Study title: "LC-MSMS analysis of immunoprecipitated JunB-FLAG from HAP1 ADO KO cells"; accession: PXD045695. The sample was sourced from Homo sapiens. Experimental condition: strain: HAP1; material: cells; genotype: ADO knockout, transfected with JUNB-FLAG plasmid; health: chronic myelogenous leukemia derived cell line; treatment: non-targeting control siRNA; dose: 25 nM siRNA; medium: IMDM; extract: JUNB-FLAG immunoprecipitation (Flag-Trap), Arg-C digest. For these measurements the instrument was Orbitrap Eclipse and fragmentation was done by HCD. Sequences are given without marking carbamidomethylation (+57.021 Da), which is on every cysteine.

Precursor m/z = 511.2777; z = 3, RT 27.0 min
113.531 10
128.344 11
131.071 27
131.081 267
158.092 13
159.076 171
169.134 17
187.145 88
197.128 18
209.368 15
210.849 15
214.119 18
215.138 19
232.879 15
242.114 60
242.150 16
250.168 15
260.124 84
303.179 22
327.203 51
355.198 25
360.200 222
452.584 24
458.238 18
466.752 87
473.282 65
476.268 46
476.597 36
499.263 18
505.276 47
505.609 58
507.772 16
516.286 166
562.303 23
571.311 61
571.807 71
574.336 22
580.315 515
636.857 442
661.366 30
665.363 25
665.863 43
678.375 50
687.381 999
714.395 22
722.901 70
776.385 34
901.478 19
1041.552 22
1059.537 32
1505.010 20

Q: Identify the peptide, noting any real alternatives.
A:
#1 SATLQVRDSTLGAGR | 99%

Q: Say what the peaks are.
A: 303.179: y3; 360.200: y4; 473.282: y5; 574.336: y6; 661.366: y7; 776.385: y8; 466.752: y9++; 516.286: y10++; 580.315: y11++; 636.857: y12++; 687.381: y13++; 722.901: y14++; 159.076: b2; 260.124: b3; 1059.537: b10; 158.092: y1-NH3; 458.238: y9-NH3++; 507.772: y10-NH3++; 571.311: y11-H2O++; 571.807: y11-NH3++; 678.375: y13-H2O++; 714.395: y14-NH3++; 242.114: b3-H2O; 355.198: b4-H2O; 131.081: a2; 505.276: precursor-H2O+++; 505.609: precursor-NH3+++; 187.145: int TL-CO; 197.128: int TL-H2O; 215.138: int TL; 242.150: int LQ; 499.263: int QVRD

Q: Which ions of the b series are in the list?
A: b2, b3 and b10.